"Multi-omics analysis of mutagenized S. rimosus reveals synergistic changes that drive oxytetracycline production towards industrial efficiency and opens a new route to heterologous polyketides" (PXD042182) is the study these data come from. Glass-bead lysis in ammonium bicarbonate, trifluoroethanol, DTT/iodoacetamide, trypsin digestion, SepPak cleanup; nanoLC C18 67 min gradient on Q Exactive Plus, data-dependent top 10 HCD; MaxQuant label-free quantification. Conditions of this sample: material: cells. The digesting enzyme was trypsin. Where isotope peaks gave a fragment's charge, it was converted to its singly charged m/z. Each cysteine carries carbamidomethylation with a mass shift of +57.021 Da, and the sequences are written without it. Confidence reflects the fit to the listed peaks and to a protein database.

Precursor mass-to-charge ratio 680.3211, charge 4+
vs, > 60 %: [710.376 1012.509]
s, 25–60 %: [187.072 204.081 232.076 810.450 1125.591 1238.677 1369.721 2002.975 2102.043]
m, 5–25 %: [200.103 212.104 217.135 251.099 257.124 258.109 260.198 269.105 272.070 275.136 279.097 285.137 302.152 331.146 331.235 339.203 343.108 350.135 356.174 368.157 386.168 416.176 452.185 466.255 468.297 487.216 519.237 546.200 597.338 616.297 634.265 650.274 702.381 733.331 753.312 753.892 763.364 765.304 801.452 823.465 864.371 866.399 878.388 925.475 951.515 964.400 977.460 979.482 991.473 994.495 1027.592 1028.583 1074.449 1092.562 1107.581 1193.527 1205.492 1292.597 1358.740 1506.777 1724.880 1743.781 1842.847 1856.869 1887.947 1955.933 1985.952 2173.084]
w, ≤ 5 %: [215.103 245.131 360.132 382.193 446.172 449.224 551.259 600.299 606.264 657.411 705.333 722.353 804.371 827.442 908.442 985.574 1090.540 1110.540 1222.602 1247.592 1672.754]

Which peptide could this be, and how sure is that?
ADAQCAVDYAFHMILSDVNEHALK
Confidence: 99%

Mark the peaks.
y9 = 1012.509, y10 = 1125.591, y17 = 2002.975, b2 = 187.072, y11 = 1238.677, y12 = 1369.721, CA-CO internal = 204.081, y18 = 2102.043, y7 = 810.450, CA internal = 232.076, y16 = 1887.947, AQ internal = 200.103, b3 = 258.109, y4 = 468.297, y8 = 925.475, CAV internal = 331.146, y19 = 2173.084, FH internal = 285.137, y13 = 1506.777, y3 = 331.235, b4 = 386.168, y13 2+ = 753.892, y15 = 1724.880, y5 = 597.338, AFH internal = 356.174, y17-NH3 = 1985.952, DYA internal = 350.135, y9-H2O = 994.495, HM internal = 269.105, YAFH internal = 519.237, FHM internal = 416.176, AFHM internal = 487.216, y2 = 260.198, MI-CO internal = 217.135, DY internal = 279.097, y10-H2O = 1107.581, b4-H2O = 368.157, b5 = 546.200, AQC internal = 360.132, MI internal = 245.131, HMI internal = 382.193, VD internal = 215.103, CAVD internal = 446.172, y8-NH3 = 908.442